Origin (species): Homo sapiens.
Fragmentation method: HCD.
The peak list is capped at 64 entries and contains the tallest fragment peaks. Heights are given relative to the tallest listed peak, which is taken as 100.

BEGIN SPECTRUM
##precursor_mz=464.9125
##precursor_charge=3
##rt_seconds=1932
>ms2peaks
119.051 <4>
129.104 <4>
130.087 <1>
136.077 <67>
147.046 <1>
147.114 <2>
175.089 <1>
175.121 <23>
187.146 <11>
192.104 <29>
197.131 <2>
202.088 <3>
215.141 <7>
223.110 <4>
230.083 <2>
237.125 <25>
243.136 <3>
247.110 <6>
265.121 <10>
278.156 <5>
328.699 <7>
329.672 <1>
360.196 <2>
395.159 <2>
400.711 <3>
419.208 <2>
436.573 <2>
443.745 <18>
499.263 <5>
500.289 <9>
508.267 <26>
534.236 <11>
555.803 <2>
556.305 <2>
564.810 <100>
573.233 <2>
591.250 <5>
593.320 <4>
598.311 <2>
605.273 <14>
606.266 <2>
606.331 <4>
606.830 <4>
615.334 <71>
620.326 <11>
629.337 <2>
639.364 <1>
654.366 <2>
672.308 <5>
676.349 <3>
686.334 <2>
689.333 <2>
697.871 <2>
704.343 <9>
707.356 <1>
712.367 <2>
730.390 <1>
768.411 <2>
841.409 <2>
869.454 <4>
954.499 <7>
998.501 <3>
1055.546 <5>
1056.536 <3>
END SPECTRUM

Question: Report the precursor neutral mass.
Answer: 1391.716 Da, which is the difference m/z − 1.00728 multiplied by 3.

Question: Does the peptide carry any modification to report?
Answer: No.

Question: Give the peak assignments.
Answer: y1 = 175.12 | y4 = 500.29 | y5(2+) = 328.70 | y7(2+) = 443.75 | y8(2+) = 508.27 | y9(2+) = 564.81 | y10(2+) = 615.33 | b2 = 265.12 | y5-NH3 = 639.36 | y6-NH3 = 768.41 | y7-NH3 = 869.45 | y8-NH3 = 998.50 | y8-H2O(2+) = 499.26 | y9-H2O(2+) = 555.80 | y10-H2O(2+) = 606.33 | b2-H2O = 247.11 | b3-H2O = 360.20 | a2 = 237.13 | internal TL-CO = 187.15 | internal TL-H2O = 197.13 | internal TL = 215.14 | internal LE = 243.14 | Imm-Y = 136.08 | y9-H2O(2+) isotope = 556.31 | y10-H2O(2+) isotope = 606.83

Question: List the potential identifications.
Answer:
1) YTLETERPLDR	almost certain

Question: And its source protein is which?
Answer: Protocadherin beta-11 (PCDHB11, Q9Y5F2), residues 401 to 411 (not unique: other genes encoding it, 1).